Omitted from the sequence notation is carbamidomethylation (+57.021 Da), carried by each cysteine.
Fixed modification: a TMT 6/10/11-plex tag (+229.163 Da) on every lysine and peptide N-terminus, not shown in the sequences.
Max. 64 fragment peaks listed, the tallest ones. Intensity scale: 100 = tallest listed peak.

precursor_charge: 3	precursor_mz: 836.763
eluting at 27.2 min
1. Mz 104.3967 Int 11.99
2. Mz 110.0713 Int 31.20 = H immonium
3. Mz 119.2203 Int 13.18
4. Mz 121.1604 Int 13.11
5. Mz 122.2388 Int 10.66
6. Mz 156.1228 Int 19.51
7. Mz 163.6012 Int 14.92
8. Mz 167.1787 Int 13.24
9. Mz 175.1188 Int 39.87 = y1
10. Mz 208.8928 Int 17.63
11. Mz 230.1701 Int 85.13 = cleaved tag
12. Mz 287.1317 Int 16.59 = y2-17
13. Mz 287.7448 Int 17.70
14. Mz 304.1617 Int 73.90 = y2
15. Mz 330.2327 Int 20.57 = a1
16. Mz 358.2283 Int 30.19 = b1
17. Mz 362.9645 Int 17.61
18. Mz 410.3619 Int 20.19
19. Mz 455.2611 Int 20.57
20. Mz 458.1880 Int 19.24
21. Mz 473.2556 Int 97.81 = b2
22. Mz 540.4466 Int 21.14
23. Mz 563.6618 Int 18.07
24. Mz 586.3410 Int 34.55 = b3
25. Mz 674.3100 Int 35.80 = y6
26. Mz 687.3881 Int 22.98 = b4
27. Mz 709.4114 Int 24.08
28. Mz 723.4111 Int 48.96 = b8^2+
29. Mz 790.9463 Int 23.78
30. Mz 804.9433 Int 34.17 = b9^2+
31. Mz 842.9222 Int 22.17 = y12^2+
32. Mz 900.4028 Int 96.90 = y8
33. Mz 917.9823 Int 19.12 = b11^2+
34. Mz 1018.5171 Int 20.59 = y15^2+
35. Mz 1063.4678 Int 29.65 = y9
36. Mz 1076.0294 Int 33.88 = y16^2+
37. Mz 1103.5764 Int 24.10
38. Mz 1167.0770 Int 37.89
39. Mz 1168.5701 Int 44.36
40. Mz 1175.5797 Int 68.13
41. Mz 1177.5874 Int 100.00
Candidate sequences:
1. QDITHTYKYPEGSPEER 0.99
Molecular formula: C105[13C]8H172N26[15N]2O36 | Calculated mass: 2507.2698 Da | Bond coverage: 10 of 16 | From protein: Protein-glutamine gamma-glutamyltransferase 2 (TGM2, A0ABI7XYT1) | Observed mass: 2507.267 Da | Order not fixed by the main ion series: T6-K8, P10-E11, G12-E15

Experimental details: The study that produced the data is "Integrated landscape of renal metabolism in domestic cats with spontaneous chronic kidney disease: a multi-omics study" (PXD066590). Sample from Felis catus. Recorded for this sample: material: kidney medulla. Proteolysis was carried out with trypsin. Instrument: Orbitrap Fusion Lumos.